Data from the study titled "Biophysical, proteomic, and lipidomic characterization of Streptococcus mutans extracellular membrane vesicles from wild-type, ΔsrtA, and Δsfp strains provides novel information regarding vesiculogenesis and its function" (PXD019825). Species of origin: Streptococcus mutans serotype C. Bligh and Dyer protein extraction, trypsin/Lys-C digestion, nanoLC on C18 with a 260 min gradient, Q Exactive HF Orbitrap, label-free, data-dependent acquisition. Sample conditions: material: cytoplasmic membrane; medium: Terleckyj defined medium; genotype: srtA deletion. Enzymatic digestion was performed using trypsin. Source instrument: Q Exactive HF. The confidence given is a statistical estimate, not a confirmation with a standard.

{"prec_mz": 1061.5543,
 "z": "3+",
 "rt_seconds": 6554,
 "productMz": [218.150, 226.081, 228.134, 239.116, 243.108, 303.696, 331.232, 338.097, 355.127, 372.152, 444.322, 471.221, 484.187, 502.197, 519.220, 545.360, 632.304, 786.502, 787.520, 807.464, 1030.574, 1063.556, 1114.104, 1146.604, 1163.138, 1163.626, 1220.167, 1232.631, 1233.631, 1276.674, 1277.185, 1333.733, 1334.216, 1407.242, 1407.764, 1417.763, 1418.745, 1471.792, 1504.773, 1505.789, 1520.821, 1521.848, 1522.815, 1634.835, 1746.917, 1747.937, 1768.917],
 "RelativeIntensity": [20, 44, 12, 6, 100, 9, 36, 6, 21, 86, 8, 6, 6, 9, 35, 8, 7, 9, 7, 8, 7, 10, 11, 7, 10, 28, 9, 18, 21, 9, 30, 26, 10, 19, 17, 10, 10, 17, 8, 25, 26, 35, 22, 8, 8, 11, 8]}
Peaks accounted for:
y2: 218.15
b2-NH3: 226.08
internal IN: 228.13
b2: 243.11
y3: 331.23
b3-NH3: 355.13
b3: 372.15
y4: 444.32
b4-NH3: 502.20
b4: 519.22
y5: 545.36
b5: 632.30
y7: 786.50
y9: 1030.57
y11: 1232.63
y11 iso1: 1233.63
y13: 1417.76
y14: 1504.77
b15-H2O: 1747.94
First choice: NQEFINIVTHQLLQSGKSDEDIQTILAK
How sure: 0.90
PTMs: none; Chemical formula: C139H228N38O47; Monoisotopic mass: 3181.6619 Da; Explained intensity: 54%; Protein match: DUF1129 domain-containing protein (IGS65_009185, A0AAX1K249); Taxon: Streptococcus mutans; Measured neutral mass: 3181.641 Da; Order not shown by the fragments: N1-Q2, N6-Q14, G16-K17, S18-D19, E20-D21, I22-Q23, A27-K28